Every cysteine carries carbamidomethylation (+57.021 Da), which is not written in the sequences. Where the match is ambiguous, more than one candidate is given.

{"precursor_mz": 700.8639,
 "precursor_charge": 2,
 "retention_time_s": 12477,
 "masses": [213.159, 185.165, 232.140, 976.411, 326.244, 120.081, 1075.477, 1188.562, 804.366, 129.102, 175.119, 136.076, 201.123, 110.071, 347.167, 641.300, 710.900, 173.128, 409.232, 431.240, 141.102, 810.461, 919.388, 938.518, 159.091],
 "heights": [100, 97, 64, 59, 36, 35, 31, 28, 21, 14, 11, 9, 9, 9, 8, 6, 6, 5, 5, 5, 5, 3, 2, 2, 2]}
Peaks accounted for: 175.119: y1, 232.140: y2, 347.167: y3, 641.300: y5, 804.366: y6, 919.388: y7, 976.411: y8, 1075.477: y9, 1188.562: y10, 213.159: b2, 326.244: b3, 185.165: a2, 120.081: imm. F, 136.076: imm. Y
Match: VILVGDYFFN(+0.98)GR
Confidence in the match: high, 99%
Could also be: n/a
Molecular formula: C67H97N15O18 | Explained intensity: 89% | Backbone bonds with an ion: 9 of 11 | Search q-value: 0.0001 | Protein match: Peptidase, M23/M37 family (PP_1026, Q88P27) | Taxon: Pseudomonas putida | Neutral mass: 1399.713 Da

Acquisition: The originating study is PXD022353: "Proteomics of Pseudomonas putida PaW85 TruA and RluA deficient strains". organism=Pseudomonas putida KT2440. Proteins were proteolysed with trypsin. Acquisition was done on LTQ Orbitrap XL.